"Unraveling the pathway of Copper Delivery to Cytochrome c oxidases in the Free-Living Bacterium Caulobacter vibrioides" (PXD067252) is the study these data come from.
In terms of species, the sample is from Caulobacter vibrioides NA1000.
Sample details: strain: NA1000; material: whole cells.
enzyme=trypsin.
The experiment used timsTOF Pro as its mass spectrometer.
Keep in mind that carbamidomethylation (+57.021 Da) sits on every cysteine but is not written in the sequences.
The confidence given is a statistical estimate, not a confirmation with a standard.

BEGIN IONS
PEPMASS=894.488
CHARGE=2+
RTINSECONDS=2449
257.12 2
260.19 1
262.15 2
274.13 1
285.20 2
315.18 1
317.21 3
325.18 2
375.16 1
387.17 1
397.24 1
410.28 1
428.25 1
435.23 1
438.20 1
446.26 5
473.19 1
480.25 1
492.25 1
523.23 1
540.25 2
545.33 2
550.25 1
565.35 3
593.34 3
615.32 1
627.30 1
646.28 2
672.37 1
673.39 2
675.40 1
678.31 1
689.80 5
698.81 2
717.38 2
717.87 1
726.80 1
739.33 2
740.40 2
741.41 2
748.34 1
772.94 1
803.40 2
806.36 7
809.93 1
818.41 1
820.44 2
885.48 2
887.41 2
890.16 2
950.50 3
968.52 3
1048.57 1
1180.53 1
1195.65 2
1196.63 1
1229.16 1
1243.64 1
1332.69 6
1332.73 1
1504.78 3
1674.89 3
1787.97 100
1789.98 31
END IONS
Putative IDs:
1. LGIATHFVEFGAVEGLK (99%)
Modifications: none | Chemical formula: C84H130N20O23 | Theoretical neutral mass: 1786.9618 Da | Cleavages seen: 11 of 16 | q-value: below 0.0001 | Source protein: 3-hydroxyisobutyryl-CoA hydrolase (CCNA_01414, A0A0H3C7V7)
Peak assignments: 1787.97 -> precursor, 1332.69 -> y12, 446.26 -> y4, 593.34 -> b6, 565.35 -> a6, 1504.78 -> y14, 317.21 -> y3, 950.50 -> b9-H2O, 968.52 -> b9, 1674.89 -> y16, 1195.65 -> y11, 885.48 -> precursor-H2O²⁺, 545.33 -> y5, 673.39 -> y7, 740.40 -> b7, 717.38 -> y13²⁺, 1048.57 -> y10, 428.25 -> y4-H2O, 1243.64 -> b12